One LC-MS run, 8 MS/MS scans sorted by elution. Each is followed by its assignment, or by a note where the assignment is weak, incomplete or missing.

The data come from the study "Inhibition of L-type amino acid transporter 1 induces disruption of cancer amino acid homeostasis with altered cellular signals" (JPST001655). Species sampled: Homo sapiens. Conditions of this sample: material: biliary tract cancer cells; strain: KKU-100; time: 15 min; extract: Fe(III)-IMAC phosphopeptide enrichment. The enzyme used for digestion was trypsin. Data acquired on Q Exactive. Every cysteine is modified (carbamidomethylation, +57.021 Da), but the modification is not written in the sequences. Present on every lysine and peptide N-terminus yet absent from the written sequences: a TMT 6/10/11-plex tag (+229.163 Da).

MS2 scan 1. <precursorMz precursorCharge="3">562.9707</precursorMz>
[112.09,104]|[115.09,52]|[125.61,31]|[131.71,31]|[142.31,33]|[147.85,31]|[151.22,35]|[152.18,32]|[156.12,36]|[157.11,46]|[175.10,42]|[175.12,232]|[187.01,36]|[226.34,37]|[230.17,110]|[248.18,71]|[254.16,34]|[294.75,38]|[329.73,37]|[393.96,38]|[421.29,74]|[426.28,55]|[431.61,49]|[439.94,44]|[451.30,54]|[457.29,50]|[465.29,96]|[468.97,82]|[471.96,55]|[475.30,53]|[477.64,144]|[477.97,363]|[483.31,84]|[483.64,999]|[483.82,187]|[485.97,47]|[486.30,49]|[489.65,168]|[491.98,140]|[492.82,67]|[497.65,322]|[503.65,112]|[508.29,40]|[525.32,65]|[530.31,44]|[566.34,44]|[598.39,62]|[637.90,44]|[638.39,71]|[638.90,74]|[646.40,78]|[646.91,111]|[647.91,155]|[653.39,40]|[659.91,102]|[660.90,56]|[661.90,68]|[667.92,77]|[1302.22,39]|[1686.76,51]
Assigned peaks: nothing assigned
Leading candidate: no reliable match
Neutral mass: 1685.890 Da

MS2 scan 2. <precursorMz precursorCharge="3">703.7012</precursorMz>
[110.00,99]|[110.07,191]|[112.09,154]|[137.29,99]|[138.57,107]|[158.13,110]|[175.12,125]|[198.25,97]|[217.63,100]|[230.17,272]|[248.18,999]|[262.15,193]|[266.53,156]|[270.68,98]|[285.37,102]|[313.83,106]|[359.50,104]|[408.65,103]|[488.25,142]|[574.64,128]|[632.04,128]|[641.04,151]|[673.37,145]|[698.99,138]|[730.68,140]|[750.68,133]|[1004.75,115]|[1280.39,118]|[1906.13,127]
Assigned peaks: nothing assigned
Leading candidate: none found
Neutral mass: 2108.082 Da

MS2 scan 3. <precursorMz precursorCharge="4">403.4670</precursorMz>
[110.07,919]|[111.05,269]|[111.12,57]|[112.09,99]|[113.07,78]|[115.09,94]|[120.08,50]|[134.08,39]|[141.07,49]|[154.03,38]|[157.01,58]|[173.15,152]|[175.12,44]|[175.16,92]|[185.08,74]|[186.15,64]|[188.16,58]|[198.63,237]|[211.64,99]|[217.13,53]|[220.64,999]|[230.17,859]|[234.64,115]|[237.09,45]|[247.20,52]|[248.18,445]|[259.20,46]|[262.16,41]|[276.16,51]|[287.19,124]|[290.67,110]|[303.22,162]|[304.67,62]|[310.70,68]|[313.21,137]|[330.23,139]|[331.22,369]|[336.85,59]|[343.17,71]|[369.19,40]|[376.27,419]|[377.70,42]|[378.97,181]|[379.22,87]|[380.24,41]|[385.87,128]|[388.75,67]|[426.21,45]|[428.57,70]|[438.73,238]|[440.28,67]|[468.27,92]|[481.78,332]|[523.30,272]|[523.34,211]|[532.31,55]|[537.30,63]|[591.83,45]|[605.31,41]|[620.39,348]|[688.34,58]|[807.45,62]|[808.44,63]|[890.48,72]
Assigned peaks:
376.27 → y1
523.34 → y2
620.39 → y3
310.70 → y3^2
388.75 → y4^2
481.78 → y6^2
331.22 → b1
468.27 → b2
234.64 → b2^2
380.24 → y4-17^2
523.30 → y7-98^2
591.83 → y8-98^2
276.16 → b3-98^2
304.67 → b4-98^2
369.19 → b5-98^2
303.22 → a1
440.28 → a2
378.97 → prec-98^4
343.17 → internal GER
110.07 → imm(H)
112.09 → imm(R-17)
120.08 → imm(F)
230.17 → tag ion
379.22 → prec-98^4+i
Leading candidate: THT[Phospho]GERPFK
Confidence: fairly high
Modifications: phosphorylation on T3; Calculated monoisotopic mass: 1609.8383 Da; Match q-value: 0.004; Neutral mass: 1609.839 Da

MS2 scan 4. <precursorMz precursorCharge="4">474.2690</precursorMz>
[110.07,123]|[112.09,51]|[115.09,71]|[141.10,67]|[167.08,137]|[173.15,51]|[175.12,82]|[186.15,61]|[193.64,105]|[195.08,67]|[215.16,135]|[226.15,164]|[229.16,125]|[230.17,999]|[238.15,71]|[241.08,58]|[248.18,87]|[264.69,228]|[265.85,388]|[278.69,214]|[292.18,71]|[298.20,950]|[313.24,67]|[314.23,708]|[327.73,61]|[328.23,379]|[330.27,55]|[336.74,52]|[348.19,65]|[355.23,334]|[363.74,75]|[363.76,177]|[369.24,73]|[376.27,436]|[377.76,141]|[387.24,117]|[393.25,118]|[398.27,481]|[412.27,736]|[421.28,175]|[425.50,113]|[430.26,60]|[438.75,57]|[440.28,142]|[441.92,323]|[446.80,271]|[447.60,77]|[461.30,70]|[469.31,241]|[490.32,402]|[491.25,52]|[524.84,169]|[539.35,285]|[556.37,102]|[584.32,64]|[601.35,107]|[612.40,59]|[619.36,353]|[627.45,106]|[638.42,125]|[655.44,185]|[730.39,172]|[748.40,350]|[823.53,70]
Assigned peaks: nothing assigned
Leading candidate: no reliable match
Neutral mass: 1893.047 Da

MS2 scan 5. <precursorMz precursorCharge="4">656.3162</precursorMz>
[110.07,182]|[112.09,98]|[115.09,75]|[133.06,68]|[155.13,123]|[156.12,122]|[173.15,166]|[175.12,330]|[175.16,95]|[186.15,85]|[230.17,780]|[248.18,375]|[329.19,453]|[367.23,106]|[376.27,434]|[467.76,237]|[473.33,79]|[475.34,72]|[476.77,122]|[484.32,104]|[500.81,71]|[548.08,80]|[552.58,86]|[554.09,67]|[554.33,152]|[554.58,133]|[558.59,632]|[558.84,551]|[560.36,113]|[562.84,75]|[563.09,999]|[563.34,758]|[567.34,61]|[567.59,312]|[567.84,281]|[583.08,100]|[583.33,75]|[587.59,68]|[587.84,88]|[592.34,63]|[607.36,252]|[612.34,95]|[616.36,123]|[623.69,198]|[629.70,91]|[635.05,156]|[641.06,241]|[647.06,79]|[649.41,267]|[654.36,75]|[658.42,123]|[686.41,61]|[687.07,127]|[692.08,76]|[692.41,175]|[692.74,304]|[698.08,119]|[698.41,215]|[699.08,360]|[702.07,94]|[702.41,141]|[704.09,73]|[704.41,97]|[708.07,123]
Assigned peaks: nothing assigned
Leading candidate: no confident match
Neutral mass: 2621.236 Da

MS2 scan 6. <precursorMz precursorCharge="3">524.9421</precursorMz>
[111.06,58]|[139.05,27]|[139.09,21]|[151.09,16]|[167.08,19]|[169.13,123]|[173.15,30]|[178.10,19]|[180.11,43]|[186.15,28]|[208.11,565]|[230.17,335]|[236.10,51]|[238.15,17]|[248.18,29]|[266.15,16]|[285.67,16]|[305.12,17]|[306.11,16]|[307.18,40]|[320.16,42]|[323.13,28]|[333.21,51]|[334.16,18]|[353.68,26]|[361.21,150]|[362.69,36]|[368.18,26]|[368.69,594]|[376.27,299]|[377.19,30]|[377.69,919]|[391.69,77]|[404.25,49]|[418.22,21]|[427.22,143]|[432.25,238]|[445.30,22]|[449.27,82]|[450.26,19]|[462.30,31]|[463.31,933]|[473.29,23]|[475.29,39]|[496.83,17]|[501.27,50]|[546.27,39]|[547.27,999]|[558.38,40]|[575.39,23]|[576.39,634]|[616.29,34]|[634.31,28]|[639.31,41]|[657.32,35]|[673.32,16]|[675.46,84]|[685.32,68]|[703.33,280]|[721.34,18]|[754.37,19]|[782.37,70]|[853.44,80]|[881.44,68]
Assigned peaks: nothing assigned
Leading candidate: unknown
Neutral mass: 1571.804 Da

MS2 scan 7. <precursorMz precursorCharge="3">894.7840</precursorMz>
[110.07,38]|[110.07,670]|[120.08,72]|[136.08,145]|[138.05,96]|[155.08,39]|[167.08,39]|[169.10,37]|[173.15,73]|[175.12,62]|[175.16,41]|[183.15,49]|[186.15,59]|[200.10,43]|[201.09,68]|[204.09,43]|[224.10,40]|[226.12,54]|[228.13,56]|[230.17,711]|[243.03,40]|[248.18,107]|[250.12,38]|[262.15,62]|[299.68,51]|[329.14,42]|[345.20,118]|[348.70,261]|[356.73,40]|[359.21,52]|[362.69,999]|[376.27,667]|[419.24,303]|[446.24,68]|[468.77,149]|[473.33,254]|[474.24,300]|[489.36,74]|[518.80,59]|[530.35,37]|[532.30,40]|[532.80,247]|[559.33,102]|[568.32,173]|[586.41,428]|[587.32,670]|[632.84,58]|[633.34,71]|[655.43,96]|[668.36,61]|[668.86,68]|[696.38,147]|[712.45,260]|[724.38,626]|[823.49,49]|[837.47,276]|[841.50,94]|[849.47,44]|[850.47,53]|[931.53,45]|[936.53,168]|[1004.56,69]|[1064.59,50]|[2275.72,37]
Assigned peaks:
376.27 → y1
489.36 → y2
724.38 → b4
837.47 → b5
1064.59 → b7
696.38 → a4
120.08 → imm(F)
230.17 → tag ion
Leading candidate: TS[Phospho]LLIINNTES[Phospho]NIEDFIK
Confidence: very low
Runners-up: TS[Phospho]LLIINNT[Phospho]ESNIEDFIK, very low
Neutral mass: 2681.330 Da

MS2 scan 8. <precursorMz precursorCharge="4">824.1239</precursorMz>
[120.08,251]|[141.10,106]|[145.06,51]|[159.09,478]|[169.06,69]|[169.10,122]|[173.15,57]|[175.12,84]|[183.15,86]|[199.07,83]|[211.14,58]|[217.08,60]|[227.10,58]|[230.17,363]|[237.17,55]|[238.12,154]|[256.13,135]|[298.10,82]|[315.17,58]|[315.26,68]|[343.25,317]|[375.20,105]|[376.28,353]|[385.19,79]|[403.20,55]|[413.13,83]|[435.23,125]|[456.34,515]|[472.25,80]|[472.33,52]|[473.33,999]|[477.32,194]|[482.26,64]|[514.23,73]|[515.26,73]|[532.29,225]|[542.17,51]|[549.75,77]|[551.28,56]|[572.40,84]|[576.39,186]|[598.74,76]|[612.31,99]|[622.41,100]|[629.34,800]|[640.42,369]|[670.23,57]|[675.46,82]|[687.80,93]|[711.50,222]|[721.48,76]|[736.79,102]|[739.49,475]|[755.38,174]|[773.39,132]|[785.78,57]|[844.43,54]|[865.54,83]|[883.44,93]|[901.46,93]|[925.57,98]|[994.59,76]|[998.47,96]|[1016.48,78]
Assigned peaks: nothing assigned
Leading candidate: unidentified
Neutral mass: 3292.466 Da